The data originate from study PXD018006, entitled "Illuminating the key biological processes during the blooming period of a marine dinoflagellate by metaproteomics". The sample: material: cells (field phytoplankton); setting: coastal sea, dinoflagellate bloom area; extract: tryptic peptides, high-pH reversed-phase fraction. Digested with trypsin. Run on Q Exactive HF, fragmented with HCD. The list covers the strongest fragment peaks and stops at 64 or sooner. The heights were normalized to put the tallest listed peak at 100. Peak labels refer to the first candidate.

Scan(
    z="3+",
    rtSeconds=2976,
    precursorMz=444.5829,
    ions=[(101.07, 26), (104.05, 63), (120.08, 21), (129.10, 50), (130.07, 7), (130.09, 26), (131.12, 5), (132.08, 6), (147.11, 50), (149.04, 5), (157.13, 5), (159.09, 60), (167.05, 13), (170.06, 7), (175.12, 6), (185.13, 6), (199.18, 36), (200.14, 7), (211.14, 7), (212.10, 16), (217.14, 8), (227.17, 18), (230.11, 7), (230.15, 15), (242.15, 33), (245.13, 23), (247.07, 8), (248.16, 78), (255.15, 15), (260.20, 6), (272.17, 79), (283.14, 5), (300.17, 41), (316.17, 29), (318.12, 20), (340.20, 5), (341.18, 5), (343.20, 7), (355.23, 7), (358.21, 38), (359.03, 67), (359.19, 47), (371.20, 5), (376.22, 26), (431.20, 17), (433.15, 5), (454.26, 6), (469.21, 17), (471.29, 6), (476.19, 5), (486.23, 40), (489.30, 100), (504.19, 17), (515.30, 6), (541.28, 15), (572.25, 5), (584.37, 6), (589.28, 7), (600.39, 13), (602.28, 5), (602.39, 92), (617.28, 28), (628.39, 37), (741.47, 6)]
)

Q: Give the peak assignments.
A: 101.07 imm Q, 104.05 imm M, 129.10 y1-H2O, 130.09 y1-NH3, 147.11 y1, 157.13 internal-IA-CO, 159.09 imm W, 185.13 internal-IA, 199.18 internal-II-CO, 212.10 internal-QT-H2O, 227.17 internal-II, 230.11 internal-QT, 230.15 y2-H2O, 242.15 internal-LQ, 247.07 internal-N[Deamidated]M, 248.16 y2, 272.17 a2, 300.17 b2, 343.20 internal-LQT, 355.23 internal-ILQ, 358.21 y3-H2O, 359.19 y3-NH3, 371.20 b3, 376.22 y3, 431.20 internal-IAN[Deamidated]M, 469.21 b4-NH3, 471.29 y4-H2O, 486.23 b4, 489.30 y4, 584.37 y5-H2O, 589.28 a5, 602.39 y5, 617.28 b5

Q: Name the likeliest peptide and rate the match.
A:
  WIAN[Deamidated]MIILQTK | 98%